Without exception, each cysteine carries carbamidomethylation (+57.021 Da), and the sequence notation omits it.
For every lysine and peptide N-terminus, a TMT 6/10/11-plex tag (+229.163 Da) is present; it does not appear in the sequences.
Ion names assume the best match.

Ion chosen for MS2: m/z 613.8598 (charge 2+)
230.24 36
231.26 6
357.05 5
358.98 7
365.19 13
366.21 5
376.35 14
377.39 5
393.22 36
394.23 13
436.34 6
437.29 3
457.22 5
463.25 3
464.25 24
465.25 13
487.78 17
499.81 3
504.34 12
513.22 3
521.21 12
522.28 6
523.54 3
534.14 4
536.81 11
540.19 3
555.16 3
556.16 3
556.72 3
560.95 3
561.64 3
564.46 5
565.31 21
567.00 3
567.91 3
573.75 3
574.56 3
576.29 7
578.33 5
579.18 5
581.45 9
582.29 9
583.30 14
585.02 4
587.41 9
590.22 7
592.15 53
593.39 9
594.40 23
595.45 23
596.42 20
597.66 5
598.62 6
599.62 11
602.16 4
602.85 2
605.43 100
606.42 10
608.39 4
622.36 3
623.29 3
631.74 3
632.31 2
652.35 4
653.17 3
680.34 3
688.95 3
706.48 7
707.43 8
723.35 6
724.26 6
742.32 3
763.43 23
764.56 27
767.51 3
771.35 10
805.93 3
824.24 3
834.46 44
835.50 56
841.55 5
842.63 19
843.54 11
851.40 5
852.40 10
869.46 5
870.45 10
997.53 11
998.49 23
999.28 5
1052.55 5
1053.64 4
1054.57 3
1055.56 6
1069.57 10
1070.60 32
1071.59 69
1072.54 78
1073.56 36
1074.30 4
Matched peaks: y6 = 834.46; b1 = 393.22; b2 = 464.25; y5 = 763.43; y1 = 376.35; a1 = 365.19; b1 isotope = 394.23; b3 = 521.21; y2 = 504.34; y3-H2O = 587.41; y4 = 706.48; b5 = 723.35; a2 = 436.34; b6 = 851.40; b4 = 622.36
Peptide call: YAGTTQK (high, 99%)
Chemical formula: C49[13C]8H93N11[15N]2O16
Matched intensity: 19%
Bond coverage: 6 of 6
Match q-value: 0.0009
From protein: Pro-Pol-dUTPase polyprotein (pro-pol-dUTPase, V9H0W7)
Residues: 626-632
Precursor neutral mass: 1225.705 Da

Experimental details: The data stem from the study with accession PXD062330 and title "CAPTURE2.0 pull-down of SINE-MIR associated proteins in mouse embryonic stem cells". Origin (species): Mus musculus. Conditions of this sample: strain: embryonic stem cells; material: cells; extract: CAPTURE2.0 biotin pull-down (biotinylated dCas9 with MIR-targeting sgRNAs). The peptides come from proteins digested with trypsin. Acquired on Orbitrap Eclipse with CID. The fragment scans are low resolution (about ±0.5 m/z).